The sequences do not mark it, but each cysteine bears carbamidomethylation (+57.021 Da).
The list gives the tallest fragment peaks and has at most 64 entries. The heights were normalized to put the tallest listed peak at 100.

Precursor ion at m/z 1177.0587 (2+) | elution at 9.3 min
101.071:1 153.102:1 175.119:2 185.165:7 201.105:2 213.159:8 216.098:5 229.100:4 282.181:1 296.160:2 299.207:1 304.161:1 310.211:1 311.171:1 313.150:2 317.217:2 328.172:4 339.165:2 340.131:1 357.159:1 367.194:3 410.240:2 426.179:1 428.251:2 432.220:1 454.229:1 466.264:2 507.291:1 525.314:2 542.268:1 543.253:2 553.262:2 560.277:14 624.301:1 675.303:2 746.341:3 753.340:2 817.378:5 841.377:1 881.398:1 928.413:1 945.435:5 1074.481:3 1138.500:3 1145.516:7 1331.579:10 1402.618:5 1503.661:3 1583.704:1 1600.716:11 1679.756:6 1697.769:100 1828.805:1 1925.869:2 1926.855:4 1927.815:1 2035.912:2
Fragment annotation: 175.119 (y1), 304.161 (y2), 432.220 (y3), 560.277 (y4), 675.303 (y5), 746.341 (y6), 817.378 (y7), 945.435 (y8), 1074.481 (y9), 1145.516 (y10), 1331.579 (y12), 1402.618 (y13), 1503.661 (y14), 1600.716 (y15), 1697.769 (y16), 1828.805 (y17), 1925.869 (y18), 213.159 (b2), 428.251 (b4), 542.268 (y4-H2O), 543.253 (y4-NH3), 928.413 (y8-NH3), 1679.756 (y16-H2O), 2035.912 (y19-H2O), 282.181 (b3-H2O), 410.240 (b4-H2O), 507.291 (b5-H2O), 185.165 (a2), 201.105 (PM-CO internal), 216.098 (SQ internal), 229.100 (PM internal), 296.160 (PPT internal), 313.150 (SQP internal), 357.159 (QPM internal), 367.194 (PPTA internal), 553.262 (PPTAGE internal), 101.071 (Imm-Q)
Best candidate: VLSQPMPPTAGEAEQAADQQER
Assignment confidence: almost certain
Modifications: none
Intensity explained: 87%
Neutral mass: 2352.103 Da
Order not fixed by the main ion series: V1-L2, S3-Q4, G11-E12

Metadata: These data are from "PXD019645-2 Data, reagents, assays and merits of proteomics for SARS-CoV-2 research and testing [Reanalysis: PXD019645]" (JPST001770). Protease: trypsin. Acquisition instrument: Orbitrap Fusion Lumos.